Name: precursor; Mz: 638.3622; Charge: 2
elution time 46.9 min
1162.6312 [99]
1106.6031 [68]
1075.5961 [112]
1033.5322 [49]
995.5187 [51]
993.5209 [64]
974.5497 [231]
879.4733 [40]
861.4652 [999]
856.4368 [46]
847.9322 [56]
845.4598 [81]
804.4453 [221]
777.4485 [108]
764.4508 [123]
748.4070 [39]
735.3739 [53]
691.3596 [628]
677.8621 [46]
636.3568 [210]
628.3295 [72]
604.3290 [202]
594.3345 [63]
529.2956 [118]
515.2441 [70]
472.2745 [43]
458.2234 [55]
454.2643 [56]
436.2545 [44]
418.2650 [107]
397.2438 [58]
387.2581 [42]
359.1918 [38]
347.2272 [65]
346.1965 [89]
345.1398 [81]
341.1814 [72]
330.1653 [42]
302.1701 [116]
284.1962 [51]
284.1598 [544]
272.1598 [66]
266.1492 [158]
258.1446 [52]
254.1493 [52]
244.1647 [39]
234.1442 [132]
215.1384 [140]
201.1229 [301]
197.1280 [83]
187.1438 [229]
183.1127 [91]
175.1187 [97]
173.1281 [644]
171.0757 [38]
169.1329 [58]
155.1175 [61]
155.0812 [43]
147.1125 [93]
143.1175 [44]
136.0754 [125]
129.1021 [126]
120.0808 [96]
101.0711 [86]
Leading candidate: LSTLGISGEALSK, near certain, 99%
Molecular formula: C55H98N14O20
Mass error: +1.3 ppm
Intensity explained: 70%
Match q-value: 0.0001
Source protein: UDP-glucose:glycoprotein glucosyltransferase 1-like (LOC116286819, A0A6P8H9U8)
Precursor neutral mass: 1274.710 Da
Stretches of unproven order: G8-E9
Assigned peaks:
m/z 147.1125: y1
m/z 234.1442: y2
m/z 347.2272: y3
m/z 418.2650: y4
m/z 604.3290: y6
m/z 691.3596: y7
m/z 804.4453: y8
m/z 861.4652: y9
m/z 974.5497: y10
m/z 1075.5961: y11
m/z 1162.6312: y12
m/z 201.1229: b2
m/z 302.1701: b3
m/z 472.2745: b5
m/z 129.1021: y1-H2O
m/z 529.2956: y5-H2O
m/z 183.1127: b2-H2O
m/z 284.1598: b3-H2O
m/z 397.2438: b4-H2O
m/z 454.2643: b5-H2O
m/z 173.1281: a2
m/z 187.1438: internal TL-CO
m/z 197.1280: internal TL-H2O
m/z 215.1384: internal TL
m/z 254.1493: internal TLG-H2O
m/z 258.1446: internal GIS
m/z 272.1598: internal TLG
m/z 284.1962: internal LGI
m/z 345.1398: internal SGEA
m/z 359.1918: internal STLG

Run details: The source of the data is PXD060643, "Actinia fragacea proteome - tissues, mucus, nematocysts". Sample species: Actinia fragacea. Experimental condition: material: nematocysts; extract: SDT buffer protein extract, trypsin digest. The digest was prepared with trypsin. The mass spectrometer used for acquisition was Q Exactive HF.